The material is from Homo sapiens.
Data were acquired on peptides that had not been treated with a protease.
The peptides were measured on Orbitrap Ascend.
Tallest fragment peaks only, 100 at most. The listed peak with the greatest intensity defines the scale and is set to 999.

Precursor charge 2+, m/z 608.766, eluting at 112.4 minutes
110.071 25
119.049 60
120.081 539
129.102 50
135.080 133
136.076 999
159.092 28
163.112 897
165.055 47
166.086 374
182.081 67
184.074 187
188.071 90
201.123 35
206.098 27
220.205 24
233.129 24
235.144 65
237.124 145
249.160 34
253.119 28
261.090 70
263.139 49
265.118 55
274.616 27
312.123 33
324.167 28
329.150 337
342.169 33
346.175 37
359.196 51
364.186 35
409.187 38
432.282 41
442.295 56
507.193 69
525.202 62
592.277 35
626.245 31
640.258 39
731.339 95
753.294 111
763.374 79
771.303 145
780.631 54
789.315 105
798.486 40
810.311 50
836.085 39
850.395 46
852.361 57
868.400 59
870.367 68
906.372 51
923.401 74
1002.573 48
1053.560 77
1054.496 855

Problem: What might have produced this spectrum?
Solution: TYMETYVYF (prob. 99%)

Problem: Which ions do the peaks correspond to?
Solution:
Imm-F 120.081
Imm-Y 136.076
y1 166.086
internal-YV-CO 235.144
a2 237.124
internal-ME 261.090
internal-YV 263.139
b2 265.118
y2 329.150
internal-TYV-H2O 346.175
internal-TYV 364.186
b4-H2O 507.193
b4 525.202
b5 626.245
b6-H2O 771.303
b6 789.315
b7-H2O 870.367

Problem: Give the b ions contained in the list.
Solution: b2, b4, b5 and b6.